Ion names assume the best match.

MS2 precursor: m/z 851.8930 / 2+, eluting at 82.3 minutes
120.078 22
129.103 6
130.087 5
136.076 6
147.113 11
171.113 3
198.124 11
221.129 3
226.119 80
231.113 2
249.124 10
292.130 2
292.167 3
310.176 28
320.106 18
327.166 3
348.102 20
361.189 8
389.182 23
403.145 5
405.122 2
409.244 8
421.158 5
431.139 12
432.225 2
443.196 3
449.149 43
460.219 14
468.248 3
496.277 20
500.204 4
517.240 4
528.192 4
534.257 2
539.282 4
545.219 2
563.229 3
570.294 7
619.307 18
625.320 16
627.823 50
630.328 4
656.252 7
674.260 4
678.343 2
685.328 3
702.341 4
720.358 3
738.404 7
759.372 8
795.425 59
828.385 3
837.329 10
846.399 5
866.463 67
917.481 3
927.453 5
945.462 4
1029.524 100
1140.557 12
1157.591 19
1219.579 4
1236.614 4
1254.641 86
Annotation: 1029.524: y9, 1254.641: y11, 226.119: int. PQ, 866.463: y8, 795.425: y7, 627.823: y11++, 449.149: b4, 310.176: y2, 389.182: int. PQY, 496.277: y4, 348.102: b3, 1157.591: y10, 619.307: y11-NH3++, 320.106: a3, 625.320: y5, 460.219: int. PQYA, 1140.557: y10-NH3, 431.139: b4-H2O, 147.113: y1, 198.124: int. PQ-CO, 249.124: int. FT, 837.329: b7, 409.244: y3, 656.252: b6-H2O, 738.404: y6, 570.294: y10-H2O++, 129.103: y1-H2O, 136.076: Y immonium, 130.087: y1-NH3, 421.158: a4, 517.240: int. PQYAG, 674.260: b6, 630.328: int. PQYAGL, 528.192: b5-H2O, 221.129: int. FT-CO, 292.167: y2-H2O, 327.166: int. TPQ, 171.113: int. GL, 292.130: int. QY, 231.113: int. FT-H2O, 678.343: y12++
Ranking: {"C(pyrocam)GFTPQYAGLESVYK": 0.70}
Measured neutral mass: 1701.771 Da

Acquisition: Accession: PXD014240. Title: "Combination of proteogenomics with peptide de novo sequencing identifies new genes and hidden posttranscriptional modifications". The sample under study is from Sordaria macrospora. Sample details: strain: R19027 (wild type); genotype: wild type; genome: PRJNA391581; material: mycelium; time: 7 days; medium: BMM liquid medium; method: trypsin digestion, pH 8. The proteins had been digested by trypsin.